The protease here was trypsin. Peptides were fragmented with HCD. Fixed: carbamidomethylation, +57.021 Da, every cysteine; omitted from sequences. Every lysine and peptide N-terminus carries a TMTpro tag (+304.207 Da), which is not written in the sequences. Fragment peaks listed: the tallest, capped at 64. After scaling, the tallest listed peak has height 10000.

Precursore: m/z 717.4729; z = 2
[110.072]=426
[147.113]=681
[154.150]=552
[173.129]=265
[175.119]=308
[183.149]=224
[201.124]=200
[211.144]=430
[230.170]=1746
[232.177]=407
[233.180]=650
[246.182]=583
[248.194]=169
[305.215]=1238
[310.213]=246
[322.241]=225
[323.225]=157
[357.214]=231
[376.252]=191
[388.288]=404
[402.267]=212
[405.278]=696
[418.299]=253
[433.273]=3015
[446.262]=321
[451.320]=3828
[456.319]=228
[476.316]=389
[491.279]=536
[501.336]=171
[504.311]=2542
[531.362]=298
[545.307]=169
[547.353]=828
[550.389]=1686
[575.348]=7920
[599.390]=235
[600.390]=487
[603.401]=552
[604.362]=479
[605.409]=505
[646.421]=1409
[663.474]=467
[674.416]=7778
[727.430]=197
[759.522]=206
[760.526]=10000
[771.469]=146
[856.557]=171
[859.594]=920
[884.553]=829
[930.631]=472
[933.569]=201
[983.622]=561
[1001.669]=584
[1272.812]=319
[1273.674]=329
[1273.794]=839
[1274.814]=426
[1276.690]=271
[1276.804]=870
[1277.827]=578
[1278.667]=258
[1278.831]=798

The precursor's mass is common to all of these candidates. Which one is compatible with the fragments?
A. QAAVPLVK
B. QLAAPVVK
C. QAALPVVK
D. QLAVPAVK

Option A, QAAVPLVK. Ion matches (b and y): 15 for A, 7 for B, 11 for C and 7 for D.

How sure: 0.99
Matched peaks:
mz,ion
760.526,y4
575.348,b3
674.416,b4
451.320,y1
433.273,b1
504.311,b2
550.389,y2
646.421,a4
305.215,intact tag
859.594,y5
884.553,b6
547.353,a3
405.278,a1
1001.669,y7
983.622,b7
930.631,y6
663.474,y3
211.144,PL internal
476.316,a2
310.213,VPL internal
183.149,PL-CO internal
501.336,y7 2+
856.557,a6
771.469,b5